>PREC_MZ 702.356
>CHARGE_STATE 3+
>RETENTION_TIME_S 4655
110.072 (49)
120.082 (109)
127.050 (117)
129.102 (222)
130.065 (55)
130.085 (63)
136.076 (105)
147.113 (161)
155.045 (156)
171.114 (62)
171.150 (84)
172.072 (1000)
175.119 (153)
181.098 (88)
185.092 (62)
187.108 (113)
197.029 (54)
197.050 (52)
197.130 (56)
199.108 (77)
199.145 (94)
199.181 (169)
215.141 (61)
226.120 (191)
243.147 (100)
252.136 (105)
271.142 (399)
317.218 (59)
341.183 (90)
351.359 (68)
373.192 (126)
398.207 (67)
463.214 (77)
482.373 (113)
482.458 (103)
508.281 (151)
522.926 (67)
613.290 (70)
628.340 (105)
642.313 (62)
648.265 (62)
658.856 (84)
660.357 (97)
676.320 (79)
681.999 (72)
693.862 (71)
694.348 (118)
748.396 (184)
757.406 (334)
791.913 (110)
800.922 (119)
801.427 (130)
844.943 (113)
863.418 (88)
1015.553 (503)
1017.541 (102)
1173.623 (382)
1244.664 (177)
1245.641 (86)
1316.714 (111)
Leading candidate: GNVFSSPTAAGTPNK(cm)ETAGLK - 35%
Neutral mass: 2104.046 Da
Assigned peaks: 120.082 (immonium F), 129.102 (y(1)-H2O), 130.085 (y(1)-NH3), 147.113 (y(1)), 155.045 (b(2)-NH3), 171.114 (GL internal), 172.072 (b(2)), 181.098 (PT-H2O internal), 199.108 (PT internal), 243.147 (a(3)), 271.142 (b(3)), 317.218 (y(3)), 341.183 (PTAA internal), 398.207 (PNK(cm) internal), 508.281 (y(9)^2), 748.396 (y(15)-H2O^2), 757.406 (y(15)^2), 791.913 (y(16)-H2O^2), 800.922 (y(16)^2), 801.427 (y(16)^2+i), 1015.553 (y(9)), 1173.623 (y(11)), 1244.664 (y(12))

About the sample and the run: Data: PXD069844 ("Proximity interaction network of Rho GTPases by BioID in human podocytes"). The analysed material came from Homo sapiens. Sample conditions: material: immortalized podocytes, streptavidin pulldown; treatment: BioID bait Cdc42; genotype: wild type. Digestion was done with trypsin. The instrument was Orbitrap Fusion.